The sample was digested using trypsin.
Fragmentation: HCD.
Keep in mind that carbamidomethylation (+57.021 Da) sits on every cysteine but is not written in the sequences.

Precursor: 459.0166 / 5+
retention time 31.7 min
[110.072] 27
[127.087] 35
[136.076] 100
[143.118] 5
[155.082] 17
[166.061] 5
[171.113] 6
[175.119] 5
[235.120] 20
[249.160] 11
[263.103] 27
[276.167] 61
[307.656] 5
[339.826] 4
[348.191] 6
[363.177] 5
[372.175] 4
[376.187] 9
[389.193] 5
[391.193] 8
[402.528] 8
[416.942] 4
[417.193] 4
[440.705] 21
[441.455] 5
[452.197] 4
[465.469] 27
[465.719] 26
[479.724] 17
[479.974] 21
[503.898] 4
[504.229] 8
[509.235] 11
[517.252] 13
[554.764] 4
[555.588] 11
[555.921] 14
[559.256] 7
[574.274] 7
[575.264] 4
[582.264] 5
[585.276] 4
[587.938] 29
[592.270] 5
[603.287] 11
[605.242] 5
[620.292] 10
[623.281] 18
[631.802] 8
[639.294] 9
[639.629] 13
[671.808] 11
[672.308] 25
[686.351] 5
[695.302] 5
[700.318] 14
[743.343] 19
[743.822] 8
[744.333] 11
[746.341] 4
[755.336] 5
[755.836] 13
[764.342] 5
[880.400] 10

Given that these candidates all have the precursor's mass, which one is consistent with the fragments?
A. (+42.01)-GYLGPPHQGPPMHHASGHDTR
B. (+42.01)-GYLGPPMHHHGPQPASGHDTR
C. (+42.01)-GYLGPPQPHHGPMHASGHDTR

Option A. Matched b and y ion counts: 21 for A, 13 for B and 15 for C.

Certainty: confident, 99%
Peak labels: 175.12 y(1) | 276.17 y(2) | 391.19 y(3) | 585.28 y(5) | 672.31 y(6) | 743.34 y(7) | 372.18 y(7)^2+ | 880.40 y(8) | 440.71 y(8)^2+ | 509.24 y(9)^2+ | 339.83 y(9)^3+ | 623.28 y(11)^2+ | 671.81 y(12)^2+ | 700.32 y(13)^2+ | 764.34 y(14)^2+ | 555.59 y(15)^3+ | 587.94 y(16)^3+ | 620.29 y(17)^3+ | 639.29 y(18)^3+ | 263.10 b(2) | 376.19 b(3) | 755.34 y(14)-H2O^2+ | 755.84 y(14)-NH3^2+ | 348.19 a(3) | 127.09 int GP-CO | 143.12 int LG-CO | 155.08 int GP | 171.11 int LG | 235.12 int PH | 363.18 int PHQ | 389.19 int GPPH | 517.25 int PPHQG | 110.07 imm H | 136.08 imm Y | 555.92 y(15)^3+ M+1 | 639.63 y(18)^3+ M+1